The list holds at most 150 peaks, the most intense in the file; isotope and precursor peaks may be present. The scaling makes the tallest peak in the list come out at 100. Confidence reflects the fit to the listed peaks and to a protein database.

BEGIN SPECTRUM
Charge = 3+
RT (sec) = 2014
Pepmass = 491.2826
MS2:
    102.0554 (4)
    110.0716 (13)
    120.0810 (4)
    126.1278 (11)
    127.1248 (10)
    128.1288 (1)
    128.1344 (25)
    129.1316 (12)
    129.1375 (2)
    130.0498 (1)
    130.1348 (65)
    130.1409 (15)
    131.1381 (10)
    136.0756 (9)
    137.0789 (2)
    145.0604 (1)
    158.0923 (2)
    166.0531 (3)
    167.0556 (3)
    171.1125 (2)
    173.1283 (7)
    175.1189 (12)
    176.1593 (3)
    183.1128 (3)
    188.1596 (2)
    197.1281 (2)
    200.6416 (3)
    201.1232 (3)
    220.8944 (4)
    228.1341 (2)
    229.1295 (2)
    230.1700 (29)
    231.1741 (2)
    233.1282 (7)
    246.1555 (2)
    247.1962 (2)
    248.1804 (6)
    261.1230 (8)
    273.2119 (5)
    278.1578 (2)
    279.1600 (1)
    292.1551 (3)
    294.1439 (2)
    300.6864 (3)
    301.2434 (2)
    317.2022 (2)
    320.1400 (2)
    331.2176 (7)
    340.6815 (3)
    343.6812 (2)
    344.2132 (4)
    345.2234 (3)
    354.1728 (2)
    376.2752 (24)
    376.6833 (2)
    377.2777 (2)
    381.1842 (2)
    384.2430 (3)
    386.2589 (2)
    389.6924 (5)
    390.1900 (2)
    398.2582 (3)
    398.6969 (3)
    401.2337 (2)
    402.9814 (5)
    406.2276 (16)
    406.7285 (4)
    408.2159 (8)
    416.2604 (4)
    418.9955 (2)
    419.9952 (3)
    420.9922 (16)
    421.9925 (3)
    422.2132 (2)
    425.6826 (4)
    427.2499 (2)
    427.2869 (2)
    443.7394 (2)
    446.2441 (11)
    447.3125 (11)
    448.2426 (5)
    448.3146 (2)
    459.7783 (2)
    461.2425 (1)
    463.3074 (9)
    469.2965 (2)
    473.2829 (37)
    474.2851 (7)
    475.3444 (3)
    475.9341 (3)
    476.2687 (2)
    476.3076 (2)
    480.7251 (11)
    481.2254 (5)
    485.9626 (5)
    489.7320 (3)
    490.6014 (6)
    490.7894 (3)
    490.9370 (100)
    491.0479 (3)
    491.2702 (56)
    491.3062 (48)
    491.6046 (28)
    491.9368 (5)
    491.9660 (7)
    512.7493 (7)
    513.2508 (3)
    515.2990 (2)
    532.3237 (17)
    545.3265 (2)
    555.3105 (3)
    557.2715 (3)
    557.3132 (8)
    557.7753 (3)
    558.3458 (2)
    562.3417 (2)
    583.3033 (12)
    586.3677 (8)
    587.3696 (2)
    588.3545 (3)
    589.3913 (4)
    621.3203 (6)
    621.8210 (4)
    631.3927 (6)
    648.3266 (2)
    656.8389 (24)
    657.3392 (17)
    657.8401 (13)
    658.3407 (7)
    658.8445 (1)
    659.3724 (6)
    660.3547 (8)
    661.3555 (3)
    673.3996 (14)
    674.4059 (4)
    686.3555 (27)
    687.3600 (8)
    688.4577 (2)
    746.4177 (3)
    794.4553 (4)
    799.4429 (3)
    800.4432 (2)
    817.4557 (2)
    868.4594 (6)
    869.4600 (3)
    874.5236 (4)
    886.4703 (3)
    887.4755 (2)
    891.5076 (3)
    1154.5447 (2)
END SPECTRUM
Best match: (tmt)-TPEEISIGAVAR (confidence 0.99)
PTMs: a TMT 6/10/11-plex tag on the N-terminus
Elemental formula: C61[13C]4H111N16[15N]O21
Matched intensity: 32%
Bonds covered: 10 of 11
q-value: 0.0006
Taxon: Oceanidesulfovibrio marinus
Matched peaks:
m/z 130.1348: reporter
m/z 473.2829: y5+
m/z 230.1700: intact tag
m/z 686.3555: b4+
m/z 128.1344: reporter
m/z 130.1409: reporter
m/z 673.3996: y7+
m/z 175.1189: y1+
m/z 129.1316: reporter
m/z 126.1278: reporter
m/z 127.1248: reporter
m/z 131.1381: reporter
m/z 557.3132: b3+
m/z 586.3677: y6+
m/z 687.3600: b4+ iso1
m/z 331.2176: b1+
m/z 474.2851: y5+ iso1
m/z 868.4594: b6-H2O+
m/z 416.2604: y4+
m/z 674.4059: y7+ iso1
m/z 102.0554: Imm-E
m/z 886.4703: b6+
m/z 345.2234: y3+
m/z 799.4429: b5+
m/z 869.4600: b6-H2O+ iso1
m/z 246.1555: y2+
m/z 158.0923: y1-NH3+
m/z 231.1741: intact tag iso1
m/z 587.3696: y6+ iso1
m/z 129.1375: reporter
m/z 228.1341: int. GAV
m/z 229.1295: y2-NH3+
m/z 887.4755: b6+ iso1
m/z 800.4432: b5+ iso1
m/z 128.1288: reporter

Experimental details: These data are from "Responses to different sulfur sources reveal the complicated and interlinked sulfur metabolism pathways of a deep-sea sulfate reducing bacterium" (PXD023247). Derived from Oceanidesulfovibrio marinus. Proteins were digested with trypsin. How were the spectra acquired? On Q Exactive Plus, using HCD.